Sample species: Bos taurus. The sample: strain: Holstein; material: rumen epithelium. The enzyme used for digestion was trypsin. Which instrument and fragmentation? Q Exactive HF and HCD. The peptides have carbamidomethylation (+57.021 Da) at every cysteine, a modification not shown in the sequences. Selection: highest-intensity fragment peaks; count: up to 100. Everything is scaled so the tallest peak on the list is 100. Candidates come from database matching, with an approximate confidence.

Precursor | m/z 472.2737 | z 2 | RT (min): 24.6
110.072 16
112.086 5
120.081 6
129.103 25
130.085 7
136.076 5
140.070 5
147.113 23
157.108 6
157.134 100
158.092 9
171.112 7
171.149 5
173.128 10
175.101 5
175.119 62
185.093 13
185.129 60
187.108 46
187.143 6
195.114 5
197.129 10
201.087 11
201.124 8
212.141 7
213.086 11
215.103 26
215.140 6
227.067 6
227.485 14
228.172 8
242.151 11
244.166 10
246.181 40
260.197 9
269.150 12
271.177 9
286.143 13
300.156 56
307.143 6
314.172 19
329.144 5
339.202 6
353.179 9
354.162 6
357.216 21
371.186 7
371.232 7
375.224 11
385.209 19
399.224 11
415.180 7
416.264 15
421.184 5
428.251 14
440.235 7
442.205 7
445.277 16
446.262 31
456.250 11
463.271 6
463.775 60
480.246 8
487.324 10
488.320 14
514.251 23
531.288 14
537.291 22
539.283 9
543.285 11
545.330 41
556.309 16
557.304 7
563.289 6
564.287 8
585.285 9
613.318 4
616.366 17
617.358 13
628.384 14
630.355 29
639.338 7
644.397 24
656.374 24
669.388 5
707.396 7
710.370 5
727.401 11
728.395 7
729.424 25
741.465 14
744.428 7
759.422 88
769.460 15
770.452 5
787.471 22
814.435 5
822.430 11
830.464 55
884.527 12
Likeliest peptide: LADVVAEVK
Reliability: fairly confident, 90%
Mods: none
Formula: C42H74N10O14
Precursor mass error: -6.1 ppm
Matched intensity: 41%
Bonds covered: 8 of 8
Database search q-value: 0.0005
Organism: Bos taurus
Observed mass: 942.533 Da
Labelled peaks: 129.103 y1-18; 130.085 y1-17; 147.113 y1; 157.134 a2; 185.129 b2; 246.181 y2; 300.156 b3; 314.172 internal-DVV; 357.216 y3-18; 371.232 a4; 375.224 y3; 385.209 internal-ADVV; 399.224 b4; 428.251 y4-18; 446.262 y4; 463.271 prec-18^2; 545.330 y5; 644.397 y6; 759.422 y7; 830.464 y8
Likely also present: KVEAQLQELQVK/3 at m/z 471.61, with 228.172 b2; 487.324 y4; 556.309 b5; 616.366 y5; 744.428 y6